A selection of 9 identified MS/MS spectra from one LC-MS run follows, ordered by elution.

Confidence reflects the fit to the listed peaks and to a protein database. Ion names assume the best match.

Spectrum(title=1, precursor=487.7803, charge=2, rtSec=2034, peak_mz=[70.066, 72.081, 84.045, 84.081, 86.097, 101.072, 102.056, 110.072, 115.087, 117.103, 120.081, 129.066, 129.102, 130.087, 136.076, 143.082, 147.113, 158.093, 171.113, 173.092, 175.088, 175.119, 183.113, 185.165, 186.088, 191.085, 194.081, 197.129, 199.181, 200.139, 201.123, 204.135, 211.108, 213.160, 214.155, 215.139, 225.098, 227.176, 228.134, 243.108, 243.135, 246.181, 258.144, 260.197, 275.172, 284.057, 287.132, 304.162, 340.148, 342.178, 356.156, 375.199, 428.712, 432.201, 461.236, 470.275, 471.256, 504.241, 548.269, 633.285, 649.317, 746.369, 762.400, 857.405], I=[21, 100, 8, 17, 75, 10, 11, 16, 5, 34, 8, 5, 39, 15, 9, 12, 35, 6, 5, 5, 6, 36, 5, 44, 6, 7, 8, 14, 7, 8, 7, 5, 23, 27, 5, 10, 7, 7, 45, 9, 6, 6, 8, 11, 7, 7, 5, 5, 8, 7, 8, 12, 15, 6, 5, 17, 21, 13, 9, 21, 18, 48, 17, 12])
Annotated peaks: 147.113 is y1 +K, 275.172 is y2 +Q, 461.236 is y4 +GE, 548.269 is y5 +S, 649.317 is y6 +T, 762.400 is y7 +I, 213.160 is b2 +VL, 129.102 is y1-H2O, 130.087 is y1-NH3, 258.144 is y2-NH3, 185.165 is a2, 72.081 is immonium V, 84.045 is immonium E-H2O, 84.081 is immonium K-NH3, 86.097 is immonium L/I, 101.072 is immonium Q, 102.056 is immonium E
Call: VLITSGEQK
Match confidence: 0.99
Other contenders: nothing close
Calculated mass: 973.5444 Da
Error: +1.7 ppm
Bonds covered: 6 of 8
Measured neutral mass: 973.546 Da
Residues whose order the peaks leave open: V1-L2, G6-E7
Probably mixed in: VQLEEAER, charge 2, m/z 487.25; its peaks: 175.119 is y1, 228.134 is b2, 304.162 is y2, 375.199 is y3, 504.241 is y4, 633.285 is y5, 746.369 is y6

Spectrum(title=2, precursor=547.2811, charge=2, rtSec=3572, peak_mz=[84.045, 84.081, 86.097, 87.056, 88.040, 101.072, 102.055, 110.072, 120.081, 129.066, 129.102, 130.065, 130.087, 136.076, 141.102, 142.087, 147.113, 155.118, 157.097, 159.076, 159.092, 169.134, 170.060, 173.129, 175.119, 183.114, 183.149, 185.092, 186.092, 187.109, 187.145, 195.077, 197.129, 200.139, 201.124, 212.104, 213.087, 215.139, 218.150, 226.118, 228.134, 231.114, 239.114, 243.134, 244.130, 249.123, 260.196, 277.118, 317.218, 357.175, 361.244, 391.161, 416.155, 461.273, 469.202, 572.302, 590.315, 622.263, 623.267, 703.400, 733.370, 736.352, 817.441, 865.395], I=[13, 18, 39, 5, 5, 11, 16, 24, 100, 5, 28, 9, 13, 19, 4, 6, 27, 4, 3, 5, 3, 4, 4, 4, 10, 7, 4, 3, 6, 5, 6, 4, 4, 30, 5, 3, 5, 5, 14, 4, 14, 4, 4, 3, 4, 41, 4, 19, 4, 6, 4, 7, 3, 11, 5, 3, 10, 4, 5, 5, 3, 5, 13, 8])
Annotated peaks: 147.113 is y1 +K, 218.150 is y2 +A, 317.218 is y3 +V, 461.273 is y5 +GS, 590.315 is y6 +E, 703.400 is y7 +L, 817.441 is y8 +N, 277.118 is b2 +FE, 391.161 is b3 +N, 129.102 is y1-H2O, 130.087 is y1-NH3, 200.139 is y2-H2O, 201.124 is y2-NH3, 572.302 is y6-H2O, 249.123 is a2, 187.109 is internal SV, 215.139 is internal LE-CO, 226.118 is internal GSV-H2O, 228.134 is internal NL, 243.134 is internal LE, 244.130 is internal GSV, 357.175 is internal ENL, 84.045 is immonium E-H2O, 84.081 is immonium K-NH3, 86.097 is immonium L/I, 87.056 is immonium N, 102.055 is immonium E, 120.081 is immonium F
Call: FENLEGSVAK
Match confidence: 0.99
Other contenders: nothing close
Calculated mass: 1092.5451 Da
Error: +2.3 ppm
Bonds covered: 7 of 9
Measured neutral mass: 1092.548 Da
Residues whose order the peaks leave open: F1-E2, G6-S7

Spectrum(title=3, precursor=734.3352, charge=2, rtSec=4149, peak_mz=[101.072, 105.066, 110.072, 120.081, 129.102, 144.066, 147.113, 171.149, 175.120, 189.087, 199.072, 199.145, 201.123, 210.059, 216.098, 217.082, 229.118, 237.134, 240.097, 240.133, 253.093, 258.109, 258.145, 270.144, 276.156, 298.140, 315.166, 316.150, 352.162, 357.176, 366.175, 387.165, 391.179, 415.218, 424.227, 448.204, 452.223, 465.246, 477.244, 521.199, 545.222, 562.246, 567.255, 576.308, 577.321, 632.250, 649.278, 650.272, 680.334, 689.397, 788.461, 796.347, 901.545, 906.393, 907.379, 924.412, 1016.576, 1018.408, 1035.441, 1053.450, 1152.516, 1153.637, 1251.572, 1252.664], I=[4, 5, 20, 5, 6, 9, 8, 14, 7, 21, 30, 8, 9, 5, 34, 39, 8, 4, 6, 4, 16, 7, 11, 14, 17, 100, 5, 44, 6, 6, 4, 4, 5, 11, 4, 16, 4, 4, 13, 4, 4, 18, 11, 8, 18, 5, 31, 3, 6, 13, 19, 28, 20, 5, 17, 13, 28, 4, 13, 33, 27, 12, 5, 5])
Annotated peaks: 147.113 is y1 +K, 276.156 is y2 +E, 391.179 is y3 +D, 448.204 is y4 +G, 562.246 is y5 +N, 649.278 is y6 +S, 796.347 is y7 +F, 924.412 is y8 +Q, 1053.450 is y9 +E, 1152.516 is y10 +V, 217.082 is b2 +DT, 316.150 is b3 +V, 415.218 is b4 +V, 129.102 is y1-H2O, 258.145 is y2-H2O, 545.222 is y5-NH3, 632.250 is y6-NH3, 906.393 is y8-H2O, 907.379 is y8-NH3, 1035.441 is y9-H2O, 199.072 is b2-H2O, 298.140 is b3-H2O, 189.087 is a2, 171.149 is internal VV-CO, 199.145 is internal VV, 201.123 is internal TV, 229.118 is internal VE, 240.097 is internal EQ-H2O, 258.109 is internal EQ, 357.176 is internal VEQ, 101.072 is immonium Q, 120.081 is immonium F
Call: DTVVEQFSNGDEK
Match confidence: 0.99
Other contenders: nothing close
Calculated mass: 1466.6525 Da
Error: +2.3 ppm
Bonds covered: 11 of 12
Measured neutral mass: 1466.656 Da
Residues whose order the peaks leave open: D1-T2
Probably mixed in: SQVHDIVLVGGSTR, charge 2, m/z 734.40; its peaks: 175.120 is y1, 216.098 is b2, 315.166 is b3, 452.223 is b4, 477.244 is y5, 567.255 is b5, 576.308 is y6, 680.334 is b6, 689.397 is y7, 788.461 is y8, 901.545 is y9, 1016.576 is y10, 1153.637 is y11

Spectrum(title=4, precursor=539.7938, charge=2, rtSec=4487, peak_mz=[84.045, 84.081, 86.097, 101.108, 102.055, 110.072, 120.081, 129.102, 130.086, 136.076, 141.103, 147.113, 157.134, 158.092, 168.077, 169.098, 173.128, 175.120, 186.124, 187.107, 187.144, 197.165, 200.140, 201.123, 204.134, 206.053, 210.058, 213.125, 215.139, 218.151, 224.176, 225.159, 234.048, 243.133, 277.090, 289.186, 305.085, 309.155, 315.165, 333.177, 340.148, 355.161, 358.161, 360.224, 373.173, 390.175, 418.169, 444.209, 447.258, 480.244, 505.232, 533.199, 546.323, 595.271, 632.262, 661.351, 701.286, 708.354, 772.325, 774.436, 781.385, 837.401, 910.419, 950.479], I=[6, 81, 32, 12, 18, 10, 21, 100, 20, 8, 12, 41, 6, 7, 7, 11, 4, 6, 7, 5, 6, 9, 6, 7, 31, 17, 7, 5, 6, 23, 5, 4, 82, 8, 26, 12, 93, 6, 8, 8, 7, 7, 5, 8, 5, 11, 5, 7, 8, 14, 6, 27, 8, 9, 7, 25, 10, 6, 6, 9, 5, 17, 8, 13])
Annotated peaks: 147.113 is y1 +K, 204.134 is y2 +G, 333.177 is y3 +E, 480.244 is y4 +F, 595.271 is y5 +D, 708.354 is y6 +I, 837.401 is y7 +E, 950.479 is y8 +L, 129.102 is y1-H2O, 130.086 is y1-NH3, 186.124 is y2-H2O, 187.107 is y2-NH3, 315.165 is y3-H2O, 224.176 is b2-H2O, 225.159 is b2-NH3, 101.108 is a1, 340.148 is internal EID-H2O, 358.161 is internal EID, 505.232 is internal EIDF, 84.045 is immonium E-H2O, 84.081 is immonium K-NH3, 86.097 is immonium L/I, 102.055 is immonium E, 120.081 is immonium F
Call: KLEIDFEGK
Match confidence: 0.99
Other contenders: nothing close
Calculated mass: 1077.5706 Da
Error: +2.2 ppm
Bonds covered: 8 of 8
Measured neutral mass: 1077.573 Da
Residues whose order the peaks leave open: none

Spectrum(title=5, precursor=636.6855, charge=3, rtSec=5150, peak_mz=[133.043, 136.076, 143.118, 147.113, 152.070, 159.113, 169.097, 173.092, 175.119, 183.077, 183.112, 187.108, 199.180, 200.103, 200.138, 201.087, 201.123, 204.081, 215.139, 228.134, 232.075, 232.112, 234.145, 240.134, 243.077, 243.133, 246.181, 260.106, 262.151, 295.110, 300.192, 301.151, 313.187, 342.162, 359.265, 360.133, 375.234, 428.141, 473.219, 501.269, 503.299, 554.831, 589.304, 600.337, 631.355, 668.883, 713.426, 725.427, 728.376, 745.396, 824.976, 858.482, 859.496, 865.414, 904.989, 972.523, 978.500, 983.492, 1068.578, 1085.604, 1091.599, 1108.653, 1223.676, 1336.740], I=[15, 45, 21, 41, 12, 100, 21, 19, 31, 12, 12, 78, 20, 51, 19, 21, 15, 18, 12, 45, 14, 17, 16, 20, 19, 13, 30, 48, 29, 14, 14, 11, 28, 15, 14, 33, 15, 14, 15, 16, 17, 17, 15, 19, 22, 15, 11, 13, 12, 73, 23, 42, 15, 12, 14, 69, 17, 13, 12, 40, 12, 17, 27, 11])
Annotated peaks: 147.113 is y1 +K, 246.181 is y2 +V, 359.265 is y3 +I, 1108.653 is y10, 554.831 is y10(2+), 1223.676 is y11 +D, 668.883 is y12(2+) +I, 725.427 is y13(2+) +L, 824.976 is y15(2+) +AQ, 904.989 is y16(2+) +C[+57.0215], 260.106 is b2 +VC[+57.0215], 232.112 is a2, 133.043 is immonium C(cam)
Call: VC[+57.0215]AQLIDGAKNEHLIVK
Match confidence: 0.99
Other contenders: nothing close
Calculated mass: 1907.0299 Da
Error: +2.5 ppm
Bonds covered: 9 of 16
Measured neutral mass: 1907.035 Da
Residues whose order the peaks leave open: A3-Q4, G8-L14

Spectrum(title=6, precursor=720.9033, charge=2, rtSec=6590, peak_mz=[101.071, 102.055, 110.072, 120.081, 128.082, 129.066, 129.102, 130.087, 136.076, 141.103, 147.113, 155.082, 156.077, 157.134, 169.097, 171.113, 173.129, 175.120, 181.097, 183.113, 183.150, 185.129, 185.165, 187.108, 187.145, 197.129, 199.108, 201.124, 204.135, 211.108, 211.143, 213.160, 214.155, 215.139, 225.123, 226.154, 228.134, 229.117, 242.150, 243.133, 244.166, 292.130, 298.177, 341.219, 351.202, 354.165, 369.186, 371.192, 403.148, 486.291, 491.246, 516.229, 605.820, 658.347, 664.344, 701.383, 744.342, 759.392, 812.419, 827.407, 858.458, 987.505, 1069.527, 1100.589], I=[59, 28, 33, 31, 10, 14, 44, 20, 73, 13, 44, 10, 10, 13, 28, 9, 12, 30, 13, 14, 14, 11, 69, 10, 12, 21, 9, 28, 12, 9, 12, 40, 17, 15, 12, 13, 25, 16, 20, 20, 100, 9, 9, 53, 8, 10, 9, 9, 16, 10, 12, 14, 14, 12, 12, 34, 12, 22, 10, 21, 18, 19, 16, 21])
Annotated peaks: 147.113 is y1 +K, 244.166 is y2 +P, 486.291 is y4 +EI, 658.347 is y6 +GD, 759.392 is y7 +T, 858.458 is y8 +V, 987.505 is y9 +E, 1100.589 is y10 +L, 213.160 is b2 +IV, 341.219 is b3 +Q, 129.102 is y1-H2O, 130.087 is y1-NH3, 226.154 is y2-H2O, 371.192 is y7-H2O(2+), 605.820 is y11-H2O(2+), 185.165 is a2, 403.148 is internal TGDE, 101.071 is immonium Q, 102.055 is immonium E
Call: IVQLEVTGDEIPK
Match confidence: 0.99
Other contenders: nothing close
Calculated mass: 1439.7872 Da
Error: +3.4 ppm
Bonds covered: 9 of 12
Measured neutral mass: 1439.792 Da
Residues whose order the peaks leave open: I1-V2, G8-D9, E10-I11

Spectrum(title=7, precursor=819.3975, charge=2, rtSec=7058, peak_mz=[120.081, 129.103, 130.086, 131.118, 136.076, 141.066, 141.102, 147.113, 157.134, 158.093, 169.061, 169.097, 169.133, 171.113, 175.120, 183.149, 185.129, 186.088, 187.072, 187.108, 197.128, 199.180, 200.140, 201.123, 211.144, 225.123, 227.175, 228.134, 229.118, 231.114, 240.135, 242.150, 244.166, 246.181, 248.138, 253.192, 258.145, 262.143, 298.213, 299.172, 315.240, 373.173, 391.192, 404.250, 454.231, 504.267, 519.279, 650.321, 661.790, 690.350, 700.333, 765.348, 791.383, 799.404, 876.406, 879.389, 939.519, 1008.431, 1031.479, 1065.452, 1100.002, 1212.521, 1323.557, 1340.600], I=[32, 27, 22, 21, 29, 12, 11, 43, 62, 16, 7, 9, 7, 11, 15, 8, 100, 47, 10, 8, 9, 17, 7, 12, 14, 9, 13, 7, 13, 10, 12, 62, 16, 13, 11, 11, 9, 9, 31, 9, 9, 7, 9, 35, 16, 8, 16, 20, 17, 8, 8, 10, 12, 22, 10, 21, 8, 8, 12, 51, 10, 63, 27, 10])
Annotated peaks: 147.113 is y1 +K, 246.181 is y2 +V, 404.250 is y4 +SA, 519.279 is y5 +D, 650.321 is y6 +M, 765.348 is y7 +D, 879.389 is y8 +N, 1008.431 is y9 +E, 1065.452 is y10 +G, 1212.521 is y11 +F, 185.129 is b2 +AL, 298.213 is b3 +I, 129.103 is y1-H2O, 130.086 is y1-NH3, 1323.557 is y12-NH3, 661.790 is y12-H2O(2+), 157.134 is a2, 169.061 is internal GE-H2O, 171.113 is internal AV, 187.072 is internal GE, 199.180 is internal LI-CO, 227.175 is internal LI, 240.135 is internal SAV-H2O, 242.150 is internal IQ, 258.145 is internal SAV, 373.173 is internal DSAV, 120.081 is immonium F
Call: ALIQFGENDMDSAVK
Match confidence: 0.99
Other contenders: nothing close
Calculated mass: 1636.7767 Da
Error: +2.3 ppm
Bonds covered: 12 of 14
Measured neutral mass: 1636.780 Da
Residues whose order the peaks leave open: A1-L2, S12-A13

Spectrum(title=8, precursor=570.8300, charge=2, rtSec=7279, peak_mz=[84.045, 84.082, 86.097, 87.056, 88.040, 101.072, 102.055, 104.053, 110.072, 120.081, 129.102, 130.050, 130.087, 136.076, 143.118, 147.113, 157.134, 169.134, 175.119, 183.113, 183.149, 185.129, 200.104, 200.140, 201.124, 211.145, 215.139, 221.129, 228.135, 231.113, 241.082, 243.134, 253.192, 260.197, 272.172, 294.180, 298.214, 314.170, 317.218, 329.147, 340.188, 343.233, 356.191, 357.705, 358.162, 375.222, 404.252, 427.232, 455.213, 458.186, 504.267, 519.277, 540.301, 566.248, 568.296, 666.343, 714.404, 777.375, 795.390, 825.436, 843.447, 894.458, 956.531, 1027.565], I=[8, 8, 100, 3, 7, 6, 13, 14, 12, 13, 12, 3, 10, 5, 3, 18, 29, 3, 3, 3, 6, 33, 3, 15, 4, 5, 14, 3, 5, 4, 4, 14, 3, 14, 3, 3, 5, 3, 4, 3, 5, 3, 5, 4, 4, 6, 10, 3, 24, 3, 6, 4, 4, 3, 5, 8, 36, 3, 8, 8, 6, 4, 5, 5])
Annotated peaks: 147.113 is y1 +K, 260.197 is y2 +I, 375.222 is y3 +D, 504.267 is y4 +E, 714.404 is y6 +PL, 357.705 is y6(2+), 843.447 is y7 +E, 956.531 is y8 +I, 1027.565 is y9 +A, 185.129 is b2 +LA, 298.214 is b3 +I, 129.102 is y1-H2O, 130.087 is y1-NH3, 825.436 is y7-H2O, 157.134 is a2, 183.149 is internal PL-CO, 211.145 is internal PL, 215.139 is internal IE-CO, 243.134 is internal IE, 314.170 is internal AIE, 340.188 is internal IEP, 358.162 is internal LED, 455.213 is internal PLED, 568.296 is internal PLEDI, 84.045 is immonium E-H2O, 84.082 is immonium K-NH3, 86.097 is immonium L/I, 88.040 is immonium D, 102.055 is immonium E
Call: LAIEPLEDIK
Match confidence: 0.99
Other contenders: nothing close
Calculated mass: 1139.6438 Da
Error: +1.5 ppm
Bonds covered: 8 of 9
Measured neutral mass: 1139.645 Da
Residues whose order the peaks leave open: P5-L6
Probably mixed in: NIQAEEMVEFDSGIK, charge 3, m/z 570.61; its peaks: 228.135 is b2, 317.218 is y3, 356.191 is b3, 404.252 is y4, 427.232 is b4, 519.277 is y5, 666.343 is y6, 795.390 is y7, 894.458 is y8

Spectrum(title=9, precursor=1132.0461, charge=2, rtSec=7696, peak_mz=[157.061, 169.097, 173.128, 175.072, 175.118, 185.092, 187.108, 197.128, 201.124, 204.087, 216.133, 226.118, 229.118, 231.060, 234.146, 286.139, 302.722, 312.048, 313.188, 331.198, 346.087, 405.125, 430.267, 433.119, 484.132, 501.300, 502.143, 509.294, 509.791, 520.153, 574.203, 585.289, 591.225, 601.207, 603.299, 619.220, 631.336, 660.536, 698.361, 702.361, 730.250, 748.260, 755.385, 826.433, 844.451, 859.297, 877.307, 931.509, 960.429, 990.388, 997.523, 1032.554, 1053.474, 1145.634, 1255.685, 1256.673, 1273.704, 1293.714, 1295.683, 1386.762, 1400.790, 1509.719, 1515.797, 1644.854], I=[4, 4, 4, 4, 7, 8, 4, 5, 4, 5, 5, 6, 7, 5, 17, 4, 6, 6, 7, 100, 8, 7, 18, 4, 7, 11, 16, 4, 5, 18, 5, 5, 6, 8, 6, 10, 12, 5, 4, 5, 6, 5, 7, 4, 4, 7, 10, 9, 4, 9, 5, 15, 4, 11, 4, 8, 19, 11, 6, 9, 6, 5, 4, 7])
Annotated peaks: 234.146 is y2 +SK, 331.198 is y3 +P, 430.267 is y4 +V, 501.300 is y5 +A, 931.509 is y9, 1032.554 is y10 +T, 1145.634 is y11 +I, 1273.704 is y12 +Q, 1386.762 is y13 +I, 1515.797 is y14 +E, 1644.854 is y15 +E, 175.072 is b2 +SS, 405.125 is b4 +DD, 520.153 is b5 +D, 619.220 is b6 +V, 748.260 is b7 +E, 877.307 is b8 +E, 990.388 is b9 +I, 216.133 is y2-H2O, 313.188 is y3-H2O, 1255.685 is y12-H2O, 1256.673 is y12-NH3, 157.061 is b2-H2O, 502.143 is b5-H2O, 601.207 is b6-H2O, 730.250 is b7-H2O, 859.297 is b8-H2O, 591.225 is a6, 185.092 is internal PS, 197.128 is internal VP, 201.124 is internal VE-CO, 229.118 is internal VE, 231.060 is internal DD, 346.087 is internal DDD, 433.119 is internal SDDD
Call: SSDDDVEEIQITSETIAVPSK
Match confidence: 0.99
Other contenders: nothing close
Calculated mass: 2262.0751 Da
Error: +1.1 ppm
Bonds covered: 14 of 20
Measured neutral mass: 2262.078 Da
Residues whose order the peaks leave open: S13-I16, S20-K21

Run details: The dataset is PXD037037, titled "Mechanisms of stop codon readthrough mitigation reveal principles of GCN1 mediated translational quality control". The study covers Caenorhabditis elegans and Homo sapiens. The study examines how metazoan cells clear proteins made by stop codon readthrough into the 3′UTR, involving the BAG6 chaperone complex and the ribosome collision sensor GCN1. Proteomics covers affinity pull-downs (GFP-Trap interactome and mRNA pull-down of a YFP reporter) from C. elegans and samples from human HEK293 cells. The digestion used trypsin. MS/MS on Q Exactive HF, fragmentation by HCD.